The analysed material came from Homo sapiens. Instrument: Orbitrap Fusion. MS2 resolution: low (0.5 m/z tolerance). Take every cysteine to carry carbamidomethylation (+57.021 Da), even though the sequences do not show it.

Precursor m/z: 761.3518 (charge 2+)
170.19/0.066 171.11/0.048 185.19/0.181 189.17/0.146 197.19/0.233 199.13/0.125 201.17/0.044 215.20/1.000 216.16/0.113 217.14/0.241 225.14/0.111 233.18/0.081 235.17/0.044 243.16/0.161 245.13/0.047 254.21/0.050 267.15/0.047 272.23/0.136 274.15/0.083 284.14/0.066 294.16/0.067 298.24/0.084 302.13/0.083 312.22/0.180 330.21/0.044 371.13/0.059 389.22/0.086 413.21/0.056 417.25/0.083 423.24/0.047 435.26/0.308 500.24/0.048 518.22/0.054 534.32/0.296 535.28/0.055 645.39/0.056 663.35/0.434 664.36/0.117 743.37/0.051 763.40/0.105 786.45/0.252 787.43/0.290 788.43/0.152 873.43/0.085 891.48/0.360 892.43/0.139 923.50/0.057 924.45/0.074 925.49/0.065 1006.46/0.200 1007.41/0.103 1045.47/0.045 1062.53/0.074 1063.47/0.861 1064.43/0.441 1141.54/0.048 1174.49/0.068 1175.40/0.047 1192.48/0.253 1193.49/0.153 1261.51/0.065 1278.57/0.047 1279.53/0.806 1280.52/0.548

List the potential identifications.
EISEGDEVEVYSR(+10.01) - confident, 99%

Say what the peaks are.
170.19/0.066 [none] 171.11/0.048 [none] 185.19/0.181 [y1] 189.17/0.146 [none] 197.19/0.233 [none] 199.13/0.125 [none] 201.17/0.044 [none] 215.20/1.000 [a2] 216.16/0.113 [none] 217.14/0.241 [none] 225.14/0.111 [b2-H2O] 233.18/0.081 [none] 235.17/0.044 [none] 243.16/0.161 [b2] 245.13/0.047 [none] 254.21/0.050 [y2-H2O] 267.15/0.047 [none] 272.23/0.136 [y2] 274.15/0.083 [none] 284.14/0.066 [none] 294.16/0.067 [none] 298.24/0.084 [none] 302.13/0.083 [a3] 312.22/0.180 [b3-H2O] 330.21/0.044 [b3] 371.13/0.059 [none] 389.22/0.086 [none] 413.21/0.056 [none] 417.25/0.083 [y3-H2O] 423.24/0.047 [none] 435.26/0.308 [y3] 500.24/0.048 [none] 518.22/0.054 [none] 534.32/0.296 [y4] 535.28/0.055 [y4 iso1] 645.39/0.056 [y5-H2O] 663.35/0.434 [y5] 664.36/0.117 [y5 iso1] 743.37/0.051 [none] 763.40/0.105 [none] 786.45/0.252 [none] 787.43/0.290 [none] 788.43/0.152 [none] 873.43/0.085 [y7-H2O] 891.48/0.360 [y7] 892.43/0.139 [y7 iso1] 923.50/0.057 [none] 924.45/0.074 [none] 925.49/0.065 [none] 1006.46/0.200 [y8] 1007.41/0.103 [y8 iso1] 1045.47/0.045 [y9-H2O] 1062.53/0.074 [none] 1063.47/0.861 [y9] 1064.43/0.441 [y9 iso1] 1141.54/0.048 [none] 1174.49/0.068 [y10-H2O] 1175.40/0.047 [y10-H2O iso1] 1192.48/0.253 [y10] 1193.49/0.153 [y10 iso1] 1261.51/0.065 [y11-H2O] 1278.57/0.047 [none] 1279.53/0.806 [y11] 1280.52/0.548 [y11 iso1]

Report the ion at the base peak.
The peak at m/z 215.20 is a2: the first 2 residues (EI), charge 1+, minus CO.

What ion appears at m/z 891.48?
The ion observed at m/z 891.48 is y7. It represents the last 7 residues (EVEVYSR), charge 1+.

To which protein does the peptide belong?
RNA-binding protein FXR1 (FXR1, P51114), residues 58 to 70.

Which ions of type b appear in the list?
b2 and b3.